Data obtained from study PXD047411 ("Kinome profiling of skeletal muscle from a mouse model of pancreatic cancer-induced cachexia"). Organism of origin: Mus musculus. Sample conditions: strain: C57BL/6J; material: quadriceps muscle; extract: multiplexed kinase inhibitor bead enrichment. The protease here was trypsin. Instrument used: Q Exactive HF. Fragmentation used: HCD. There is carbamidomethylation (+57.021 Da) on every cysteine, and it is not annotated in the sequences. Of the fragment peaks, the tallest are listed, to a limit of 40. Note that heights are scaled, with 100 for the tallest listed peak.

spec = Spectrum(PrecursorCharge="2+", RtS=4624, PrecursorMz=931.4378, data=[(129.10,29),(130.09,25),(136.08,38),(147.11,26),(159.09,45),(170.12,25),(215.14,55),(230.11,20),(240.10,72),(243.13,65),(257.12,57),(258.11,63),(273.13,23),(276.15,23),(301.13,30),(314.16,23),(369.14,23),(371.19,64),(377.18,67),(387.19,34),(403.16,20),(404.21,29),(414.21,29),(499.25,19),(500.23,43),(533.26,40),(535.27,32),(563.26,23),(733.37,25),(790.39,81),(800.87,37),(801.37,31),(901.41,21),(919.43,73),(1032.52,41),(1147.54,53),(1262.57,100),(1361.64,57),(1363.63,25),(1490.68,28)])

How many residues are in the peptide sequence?
Number of residues: 16.

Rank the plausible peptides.
LEQQTDDLEGSLEQEK (99%)

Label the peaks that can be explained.
129.10: y1-H2O, 130.09: y1-NH3, 147.11: y1, 215.14: a2, 230.11: internal-QT, 240.10: internal-EQ-H2O, 243.13: b2, 257.12: internal-QQ, 258.11: internal-EQ, 276.15: y2, 371.19: b3, 387.19: y3-NH3, 404.21: y3, 499.25: b4, 500.23: internal-LEQE, 533.26: y4, 733.37: y6, 790.39: y7, 801.37: y14-H2O(2+), 919.43: y8, 1032.52: y9, 1147.54: y10, 1262.57: y11

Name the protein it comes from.
Myosin, heavy polypeptide 13, skeletal muscle (Myh13, B1AR69), residues 1031 to 1046.

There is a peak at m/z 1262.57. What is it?
Ion: y11. m/z: 1262.57. Corresponds to the last 11 residues (DDLEGSLEQEK), charge 1+.

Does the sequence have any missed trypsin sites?
The peptide contains none.

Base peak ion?
The ion at m/z 1262.57 is y11, corresponding to the last 11 residues (DDLEGSLEQEK), charge 1+.